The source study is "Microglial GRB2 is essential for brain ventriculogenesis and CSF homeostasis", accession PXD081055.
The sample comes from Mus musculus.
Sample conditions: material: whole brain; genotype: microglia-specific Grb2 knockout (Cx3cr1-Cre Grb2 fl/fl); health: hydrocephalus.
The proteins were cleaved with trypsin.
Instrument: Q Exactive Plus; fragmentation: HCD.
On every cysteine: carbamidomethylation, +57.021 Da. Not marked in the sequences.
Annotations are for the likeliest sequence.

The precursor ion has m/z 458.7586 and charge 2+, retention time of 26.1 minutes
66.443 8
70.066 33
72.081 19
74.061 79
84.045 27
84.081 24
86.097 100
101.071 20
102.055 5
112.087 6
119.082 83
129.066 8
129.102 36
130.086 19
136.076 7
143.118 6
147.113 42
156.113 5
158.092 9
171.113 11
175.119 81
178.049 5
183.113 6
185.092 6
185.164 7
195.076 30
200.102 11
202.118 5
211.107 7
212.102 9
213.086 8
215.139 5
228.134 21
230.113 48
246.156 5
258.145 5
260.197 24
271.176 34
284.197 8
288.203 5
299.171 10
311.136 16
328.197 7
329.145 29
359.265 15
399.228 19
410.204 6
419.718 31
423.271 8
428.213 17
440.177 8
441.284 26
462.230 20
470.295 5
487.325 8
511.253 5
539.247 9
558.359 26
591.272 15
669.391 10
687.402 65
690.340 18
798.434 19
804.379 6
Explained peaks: 147.113 [y1 +K], 260.197 [y2 +L], 359.265 [y3 +V], 487.325 [y4 +Q], 558.359 [y5 +A], 687.402 [y6 +E], 230.113 [b2 +TQ], 129.102 [y1-H2O], 130.086 [y1-NH3], 470.295 [y4-NH3], 669.391 [y6-H2O], 798.434 [y7-NH3], 399.228 [y7-H2O 2+], 212.102 [b2-H2O], 213.086 [b2-NH3], 74.061 [a1], 202.118 [a2], 200.102 [int. AQ], 228.134 [int. QV], 299.171 [int. AQV], 311.136 [int. QEA-H2O], 329.145 [int. QEA], 428.213 [int. EAQV], 72.081 [immonium V], 84.045 [immonium E-H2O], 84.081 [immonium K-NH3], 86.097 [immonium L/I], 101.071 [immonium Q], 102.055 [immonium E]
Assignment: TQEAQVLK
Confidence: 99%
Elemental formula: C39H69N11O14 | Calculated mass: 915.5025 Da | Precursor mass error: +0.1 ppm | Bond coverage: 6 of 7 | Stretches of unproven order: T1-Q2